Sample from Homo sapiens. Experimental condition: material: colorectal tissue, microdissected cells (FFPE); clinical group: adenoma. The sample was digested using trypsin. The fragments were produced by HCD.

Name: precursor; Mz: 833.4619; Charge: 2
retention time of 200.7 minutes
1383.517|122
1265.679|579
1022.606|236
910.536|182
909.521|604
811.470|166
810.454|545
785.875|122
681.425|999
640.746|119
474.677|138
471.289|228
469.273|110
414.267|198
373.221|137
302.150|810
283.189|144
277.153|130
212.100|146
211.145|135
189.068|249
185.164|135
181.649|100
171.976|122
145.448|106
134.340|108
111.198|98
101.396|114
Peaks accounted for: {"y(4)": 414.267, "y(5)": 471.289, "y(7)": 681.425, "y(9)": 909.521, "y(10)": 1022.606, "b(2)": 189.068, "b(3)": 302.150, "GPG internal": 212.100}
Peptide: MGLVDQLVEPLGPGLK
Estimated confidence: 90%
Mods: none
Elemental formula: C75H128N18O22S
Monoisotopic mass: 1664.9171 Da
Bond coverage: 7 of 15
From protein: Trifunctional enzyme subunit alpha, mitochondrial (HADHA, P40939)
Protein positions: 215-230
Taxon: Homo sapiens
Neutral mass: 1664.909 Da